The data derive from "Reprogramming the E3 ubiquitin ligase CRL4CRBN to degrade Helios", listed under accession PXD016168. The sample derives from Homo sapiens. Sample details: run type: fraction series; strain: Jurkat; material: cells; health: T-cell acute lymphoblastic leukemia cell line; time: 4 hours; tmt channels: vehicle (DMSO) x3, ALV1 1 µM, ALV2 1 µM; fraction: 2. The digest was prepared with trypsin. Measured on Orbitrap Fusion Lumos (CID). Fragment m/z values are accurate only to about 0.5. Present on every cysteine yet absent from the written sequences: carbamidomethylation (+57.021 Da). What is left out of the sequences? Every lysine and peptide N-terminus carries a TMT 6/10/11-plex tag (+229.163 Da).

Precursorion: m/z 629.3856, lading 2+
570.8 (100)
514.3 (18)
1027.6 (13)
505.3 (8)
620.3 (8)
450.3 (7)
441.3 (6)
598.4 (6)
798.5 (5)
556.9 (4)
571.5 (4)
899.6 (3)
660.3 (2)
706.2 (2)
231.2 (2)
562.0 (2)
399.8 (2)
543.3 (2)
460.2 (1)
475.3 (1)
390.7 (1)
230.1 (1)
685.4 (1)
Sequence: GPTISLTQIV - secure, 99%
Modified residues: only the fixed ones
Explained intensity: 21%
Bonds covered: 5 of 9
Measured neutral mass: 1256.757 Da
Residues whose order the peaks leave open: G1-I4, I9-V10
Labelled peaks:
570.8 (100) "unknown"
514.3 (18) "unknown"
1027.6 (13) "b8+"
505.3 (8) "unknown"
620.3 (8) "parent-H2O++"
450.3 (7) "unknown"
441.3 (6) "unknown"
598.4 (6) "b4+"
798.5 (5) "b6+"
556.9 (4) "unknown"
571.5 (4) "unknown"
899.6 (3) "b7+"
660.3 (2) "y6+"
706.2 (2) "unknown"
231.2 (2) "y2+"
562.0 (2) "unknown"
399.8 (2) "unknown"
543.3 (2) "unknown"
460.2 (1) "y4+"
475.3 (1) "unknown"
390.7 (1) "unknown"
230.1 (1) "unknown"
685.4 (1) "b5+"